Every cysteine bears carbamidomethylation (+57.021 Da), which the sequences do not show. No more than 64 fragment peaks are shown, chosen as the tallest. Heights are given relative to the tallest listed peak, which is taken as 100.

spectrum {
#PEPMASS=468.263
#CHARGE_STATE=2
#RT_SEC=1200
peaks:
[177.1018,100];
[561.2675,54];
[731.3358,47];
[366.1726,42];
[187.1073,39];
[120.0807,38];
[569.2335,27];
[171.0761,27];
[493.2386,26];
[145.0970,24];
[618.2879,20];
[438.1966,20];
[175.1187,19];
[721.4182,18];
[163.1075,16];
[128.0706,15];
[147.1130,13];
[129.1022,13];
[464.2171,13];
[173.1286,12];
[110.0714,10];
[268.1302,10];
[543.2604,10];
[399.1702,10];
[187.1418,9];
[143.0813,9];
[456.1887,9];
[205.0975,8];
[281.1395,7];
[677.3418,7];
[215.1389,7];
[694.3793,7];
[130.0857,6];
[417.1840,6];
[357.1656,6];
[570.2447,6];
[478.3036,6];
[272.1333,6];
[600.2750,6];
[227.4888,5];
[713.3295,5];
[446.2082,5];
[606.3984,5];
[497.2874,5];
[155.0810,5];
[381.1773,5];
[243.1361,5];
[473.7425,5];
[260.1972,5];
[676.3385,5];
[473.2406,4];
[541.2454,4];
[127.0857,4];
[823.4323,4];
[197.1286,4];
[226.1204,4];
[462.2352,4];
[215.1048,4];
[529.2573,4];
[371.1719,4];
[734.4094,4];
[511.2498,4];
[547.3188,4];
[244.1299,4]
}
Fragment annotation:
147.1130 y1 +K
260.1972 y2 +L
478.3036 y4 +AF
606.3984 y5 +K
721.4182 y6 +D
215.1048 b2 +DV
529.2573 b5 +DKA
676.3385 b6 +F
129.1022 y1-H2O
130.0857 y1-NH3
511.2498 b5-H2O
187.1073 a2
120.0807 F immonium
Ranked matches:
  DVDKAFLK (0.99)
Formula: C43H70N10O13
Calculated mass: 934.5124 Da
Matched intensity: 19%
Bonds covered: 6 of 7
Taxon: Bos taurus
Precursor neutral mass: 934.511 Da
Residues whose order the peaks leave open: D1-V2

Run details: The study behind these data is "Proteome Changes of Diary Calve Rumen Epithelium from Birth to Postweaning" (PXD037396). Species of origin: Bos taurus. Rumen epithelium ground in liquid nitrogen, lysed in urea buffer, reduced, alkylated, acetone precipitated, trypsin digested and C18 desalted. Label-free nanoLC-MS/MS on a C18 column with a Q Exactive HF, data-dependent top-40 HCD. Sample conditions: strain: Holstein; material: rumen epithelium. Digestion: trypsin. Instrument and fragmentation method: Q Exactive HF, HCD.